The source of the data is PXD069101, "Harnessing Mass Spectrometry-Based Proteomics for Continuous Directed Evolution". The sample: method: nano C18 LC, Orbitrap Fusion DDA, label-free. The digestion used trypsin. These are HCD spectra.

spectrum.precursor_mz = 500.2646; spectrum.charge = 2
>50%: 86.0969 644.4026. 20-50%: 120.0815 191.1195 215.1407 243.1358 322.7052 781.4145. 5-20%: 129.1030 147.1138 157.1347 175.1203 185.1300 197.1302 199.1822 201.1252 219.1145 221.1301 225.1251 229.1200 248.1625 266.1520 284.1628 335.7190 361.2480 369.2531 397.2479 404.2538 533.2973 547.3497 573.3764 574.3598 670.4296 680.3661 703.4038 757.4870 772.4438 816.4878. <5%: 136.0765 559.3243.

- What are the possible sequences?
  AFTFEGSLK
Match confidence: 99%

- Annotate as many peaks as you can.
  86.0969 imm. L/I
120.0815 imm. F
129.1030 y1-H2O
147.1138 y1
191.1195 a2
219.1145 b2
404.2538 y4
533.2973 y5
680.3661 y6
781.4145 y7

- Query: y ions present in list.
  y1, y4, y5, y6 and y7.